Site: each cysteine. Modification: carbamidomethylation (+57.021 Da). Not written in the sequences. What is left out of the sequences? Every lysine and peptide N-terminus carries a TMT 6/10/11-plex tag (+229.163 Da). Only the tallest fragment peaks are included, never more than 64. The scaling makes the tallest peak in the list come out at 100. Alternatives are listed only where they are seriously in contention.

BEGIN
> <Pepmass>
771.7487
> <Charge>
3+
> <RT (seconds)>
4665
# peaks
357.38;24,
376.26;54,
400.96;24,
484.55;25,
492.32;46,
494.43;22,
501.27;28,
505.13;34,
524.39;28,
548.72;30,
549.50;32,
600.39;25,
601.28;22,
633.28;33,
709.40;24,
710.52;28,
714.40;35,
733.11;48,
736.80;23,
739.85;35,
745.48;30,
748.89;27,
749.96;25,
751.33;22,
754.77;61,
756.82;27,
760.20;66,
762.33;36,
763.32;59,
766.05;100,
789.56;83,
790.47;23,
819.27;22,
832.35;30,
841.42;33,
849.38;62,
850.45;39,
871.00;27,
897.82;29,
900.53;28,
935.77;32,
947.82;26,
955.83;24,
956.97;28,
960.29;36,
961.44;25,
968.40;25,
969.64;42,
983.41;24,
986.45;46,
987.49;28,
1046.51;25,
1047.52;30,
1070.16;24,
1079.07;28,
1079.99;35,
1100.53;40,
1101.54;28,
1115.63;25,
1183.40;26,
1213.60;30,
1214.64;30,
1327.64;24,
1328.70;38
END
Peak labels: 376.26 y1 +K | 633.28 y3 +QE | 762.33 y4 +E | 849.38 y5 +S | 986.45 y6 +H | 1100.53 y7 +N | 600.39 y8²⁺ +V | 756.82 y11²⁺ +VTL | 956.97 y15²⁺ | 714.40 b5 | 900.53 b7 +SV | 501.27 b8²⁺ +T | 1213.60 b10 +LV | 1327.64 b11 +N | 733.11 b12²⁺ +H | 841.42 b14²⁺ +SE | 969.64 b16²⁺ +QE | 968.40 y6-H2O | 492.32 b8-H2O²⁺ | 548.72 b9-H2O²⁺ | 505.13 y2 or y11³⁺ | 766.05 prec-H2O³⁺ | 850.45 y5+i | 987.49 y6+i | 1101.54 y7+i
Interpretation: GDAQISVTLVNHSEQEK
Reliability: 0.99
Modifications: only the fixed ones
Molecular formula: C93[13C]8H167N25[15N]2O34
Calculated mass: 2312.2378 Da
Mass error: -5.8 ppm
Intensity explained: 44%
Bond coverage: 12 of 16
From protein: Protein 4.2 (EPB42, P16452)
Location: 489-505
Precursor neutral mass: 2312.224 Da
Residues the ladder does not order: G1-D2, A3-I5, Q15-E16

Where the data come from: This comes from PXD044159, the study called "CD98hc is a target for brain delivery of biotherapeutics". This sample is of Homo sapiens origin. Digestion was done with trypsin. Spectra were recorded on Orbitrap Fusion using CID fragmentation. Low-resolution MS/MS; allow 0.5 m/z on fragment masses.